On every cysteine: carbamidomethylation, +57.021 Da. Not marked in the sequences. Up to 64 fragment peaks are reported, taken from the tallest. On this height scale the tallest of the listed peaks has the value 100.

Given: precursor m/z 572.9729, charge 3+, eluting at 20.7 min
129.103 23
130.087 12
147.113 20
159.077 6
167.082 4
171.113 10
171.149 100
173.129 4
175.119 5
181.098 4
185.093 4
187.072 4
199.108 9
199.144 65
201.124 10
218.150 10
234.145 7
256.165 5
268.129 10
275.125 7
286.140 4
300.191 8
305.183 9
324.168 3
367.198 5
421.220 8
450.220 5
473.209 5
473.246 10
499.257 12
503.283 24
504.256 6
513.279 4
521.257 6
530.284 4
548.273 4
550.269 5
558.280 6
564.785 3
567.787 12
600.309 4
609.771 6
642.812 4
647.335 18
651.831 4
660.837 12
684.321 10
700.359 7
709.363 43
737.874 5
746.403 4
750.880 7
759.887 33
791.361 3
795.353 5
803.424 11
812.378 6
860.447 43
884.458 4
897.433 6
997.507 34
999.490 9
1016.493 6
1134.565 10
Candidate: VVTPSVHHGGVGSPTSAK
Confidence in the match: confident, 99%
Mods: none; Elemental formula: C74H121N23O24; Error: +0.8 ppm; Backbone bonds with an ion: 13 of 17; Protein match: Acyl-coenzyme A thioesterase 11 (ACOT11, A0A671XTR2); Protein positions: 463-480
Interpreted peaks:
- y_1+ +K, 147.113
- y_2+ +A, 218.150
- y_3+ +S, 305.183
- y_5+ +PT, 503.283
- y_7+ +GS, 647.335
- y_8+ +V, 746.403
- y_9+ +G, 803.424
- y_10+ +G, 860.447
- y_11+ +H, 997.507
- y_11++, 499.257
- y_12+ +H, 1134.565
- y_12++, 567.787
- y_14++ +SV, 660.837
- y_15++ +P, 709.363
- y_15+++, 473.246
- y_16++ +T, 759.887
- b_2+ +VV, 199.144
- b_3+ +T, 300.191
- y_1-H2O+, 129.103
- y_1-NH3+, 130.087
- y_2-NH3+, 201.124
- y_14-H2O++, 651.831
- y_15-H2O++, 700.359
- y_16-H2O++, 750.880
- a_2+, 171.149
- internal-SA, 159.077
- internal-PS-H2O, 167.082
- internal-TP-CO, 171.113
- internal-TP-H2O, 181.098
- internal-PS, 185.093
- internal-TP, 199.108
- internal-TPS-H2O, 268.129
- internal-HH, 275.125
- internal-TPS, 286.140
- internal-SVH, 324.168
- internal-PSVH, 421.220
- internal-PSVHH, 558.280
Likely also present: DAM[Oxidation]QYASESK, charge 2, m/z 573.24; its peaks: b_2+ 187.072, y_2+ 234.145, y_4+ 450.220, y_5+ 521.257, y_6+ 684.321, y_7+ 812.378

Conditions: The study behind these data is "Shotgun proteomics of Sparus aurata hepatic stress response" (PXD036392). Species of origin: Sparus aurata. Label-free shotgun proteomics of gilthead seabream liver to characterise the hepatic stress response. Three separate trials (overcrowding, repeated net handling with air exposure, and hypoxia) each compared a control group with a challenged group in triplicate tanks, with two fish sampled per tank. Sample details: material: liver; trial: hypoxia; time: 48 h. Proteolysis was carried out with trypsin. MS/MS acquired on Q Exactive.